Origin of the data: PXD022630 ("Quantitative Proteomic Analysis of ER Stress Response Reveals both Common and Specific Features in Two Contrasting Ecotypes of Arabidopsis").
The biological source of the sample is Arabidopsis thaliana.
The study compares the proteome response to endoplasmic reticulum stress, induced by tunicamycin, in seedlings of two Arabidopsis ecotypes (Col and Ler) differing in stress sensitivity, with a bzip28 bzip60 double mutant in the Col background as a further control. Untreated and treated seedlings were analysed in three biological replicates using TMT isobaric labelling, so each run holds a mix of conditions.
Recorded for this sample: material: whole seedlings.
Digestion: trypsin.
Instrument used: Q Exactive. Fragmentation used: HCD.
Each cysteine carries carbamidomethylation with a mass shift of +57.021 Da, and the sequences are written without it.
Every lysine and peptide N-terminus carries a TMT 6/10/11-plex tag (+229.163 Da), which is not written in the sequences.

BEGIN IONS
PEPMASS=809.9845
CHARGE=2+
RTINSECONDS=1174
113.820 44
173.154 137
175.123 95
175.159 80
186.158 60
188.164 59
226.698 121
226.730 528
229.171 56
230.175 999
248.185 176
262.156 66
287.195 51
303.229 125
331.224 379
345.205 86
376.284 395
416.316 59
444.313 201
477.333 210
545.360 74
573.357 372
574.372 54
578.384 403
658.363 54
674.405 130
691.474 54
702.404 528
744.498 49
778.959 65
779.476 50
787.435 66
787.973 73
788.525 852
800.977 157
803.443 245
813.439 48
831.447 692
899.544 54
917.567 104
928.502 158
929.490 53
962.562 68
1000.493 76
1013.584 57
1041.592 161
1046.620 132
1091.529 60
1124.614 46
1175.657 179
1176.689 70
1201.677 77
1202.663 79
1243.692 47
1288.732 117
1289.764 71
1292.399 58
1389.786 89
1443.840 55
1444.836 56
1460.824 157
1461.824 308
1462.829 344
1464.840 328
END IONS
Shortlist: {"TLEEEPITTK": "secure"}
Explained intensity: 64% | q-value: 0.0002 | Protein match: Pentatricopeptide repeat-containing protein At5g46580, chloroplastic (At5g46580, Q9LS25) | Protein's organism: Arabidopsis thaliana
Assignments: 230.175 is tag ion, 303.229 is a1, 331.224 is b1, 376.284 is y1, 416.316 is a2, 444.313 is b2, 477.333 is y2, 545.360 is a3, 573.357 is b3, 578.384 is y3, 674.405 is a4, 691.474 is y4, 702.404 is b4, 788.525 is y5, 800.977 is precursor-H2O^2, 803.443 is a5, 813.439 is b5-H2O, 831.447 is b5, 917.567 is y6, 928.502 is b6, 929.490 is b6 iso1, 1013.584 is a7, 1041.592 is b7, 1046.620 is y7, 1175.657 is y8, 1243.692 is b9, 1288.732 is y9